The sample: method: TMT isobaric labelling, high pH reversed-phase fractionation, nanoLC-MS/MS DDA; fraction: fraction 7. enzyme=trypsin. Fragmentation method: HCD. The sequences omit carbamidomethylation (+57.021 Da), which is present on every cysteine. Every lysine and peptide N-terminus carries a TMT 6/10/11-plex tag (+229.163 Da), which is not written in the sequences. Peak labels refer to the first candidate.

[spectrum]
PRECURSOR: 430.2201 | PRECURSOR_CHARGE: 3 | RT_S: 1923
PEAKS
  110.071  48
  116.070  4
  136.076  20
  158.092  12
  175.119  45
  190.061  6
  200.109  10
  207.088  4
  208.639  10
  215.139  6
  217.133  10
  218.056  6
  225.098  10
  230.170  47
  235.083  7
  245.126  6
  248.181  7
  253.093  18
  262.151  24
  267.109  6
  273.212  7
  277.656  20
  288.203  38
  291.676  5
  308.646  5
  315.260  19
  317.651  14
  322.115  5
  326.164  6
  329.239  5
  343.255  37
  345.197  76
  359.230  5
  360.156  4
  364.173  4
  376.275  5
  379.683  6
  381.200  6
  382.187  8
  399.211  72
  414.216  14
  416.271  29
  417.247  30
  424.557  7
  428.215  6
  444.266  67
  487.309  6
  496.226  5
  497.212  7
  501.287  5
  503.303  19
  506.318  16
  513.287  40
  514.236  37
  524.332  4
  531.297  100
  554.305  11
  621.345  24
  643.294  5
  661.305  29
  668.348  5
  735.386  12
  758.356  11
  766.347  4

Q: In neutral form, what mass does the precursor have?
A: 1287.638 Da. Working: subtract the proton mass 1.00728 from the m/z, then multiply by 3.

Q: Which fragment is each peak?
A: 531.30 -> b3, 345.20 -> b1, 399.21 -> y3, 444.27 -> b2, 110.07 -> immonium H, 230.17 -> tag ion, 175.12 -> y1, 513.29 -> b3-18, 514.24 -> y4, 661.31 -> y5, 416.27 -> a2, 262.15 -> y2, 503.30 -> a3, 253.09 -> DH internal, 158.09 -> y1-17, 758.36 -> y6, 225.10 -> HS internal, 200.11 -> y3^2, 382.19 -> y3-17, 497.21 -> y4-17, 381.20 -> y3-18, 245.13 -> y2-17, 379.68 -> y6^2, 643.29 -> y5-18, 496.23 -> y4-18, 360.16 -> PFD internal, 207.09 -> HS-18 internal

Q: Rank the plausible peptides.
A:
- DVSPFDHSR | 99%

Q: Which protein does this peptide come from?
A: Tyrosine-protein phosphatase non-receptor type 1 (PTPN1, P18031, Homo sapiens), residues 48 to 56; number of other genes with the same peptide: 1.

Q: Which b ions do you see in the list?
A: b1, b2 and b3.

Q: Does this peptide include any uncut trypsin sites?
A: The peptide contains none.